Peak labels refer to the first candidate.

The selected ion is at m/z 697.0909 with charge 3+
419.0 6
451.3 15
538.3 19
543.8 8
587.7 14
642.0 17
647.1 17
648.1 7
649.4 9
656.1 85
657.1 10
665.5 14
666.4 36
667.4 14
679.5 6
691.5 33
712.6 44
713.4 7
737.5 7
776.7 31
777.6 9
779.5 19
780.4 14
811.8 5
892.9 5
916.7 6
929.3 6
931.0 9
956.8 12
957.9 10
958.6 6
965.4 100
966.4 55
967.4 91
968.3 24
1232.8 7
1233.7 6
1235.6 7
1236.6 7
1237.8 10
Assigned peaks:
  451.3 y1
  538.3 y2
  666.4 y3
  779.5 y4
  916.7 y5
  737.5 b1
  543.8 b4(2+)
  587.7 b5(2+)
  656.1 b6(2+)
  712.6 b7(2+)
  776.7 b8(2+)
  649.4 y3-NH3
  1235.6 y8-H2O
  647.1 b6-H2O(2+)
  691.5 p-H2O(3+)
  667.4 y3+i
  1236.6 y8-H2O+i
Likeliest peptide: [+304.2071]-K[+304.2071]VSYSHIQSK[+304.2071]
Match confidence: near certain, 99%
Other candidates: nothing close
PTMs: a TMTpro tag on the N-terminus, a TMTpro tag on K1 and a TMTpro tag on K10; Formula: C76[13C]21H160N18[15N]6O25; Calculated monoisotopic mass: 2088.2513 Da; Precursor error: -0.2 ppm; Cleavages seen: 7 of 9; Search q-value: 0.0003; Protein's organism: Homo sapiens; Residues whose order the peaks leave open: V2-Y4

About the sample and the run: The sample derives from Homo sapiens. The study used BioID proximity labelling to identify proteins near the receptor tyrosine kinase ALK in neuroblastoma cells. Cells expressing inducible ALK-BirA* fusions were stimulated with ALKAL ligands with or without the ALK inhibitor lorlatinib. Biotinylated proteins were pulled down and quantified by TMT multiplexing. Sample conditions: strain: neuroblastoma cell line expressing inducible ALK-BirA*; material: cells; extract: streptavidin pull-down of biotinylated proteins. Proteins were subjected to digestion with trypsin. Peptides were fragmented with CID and the spectra were recorded on Orbitrap Fusion Lumos. Fragment tolerance: 0.5 m/z.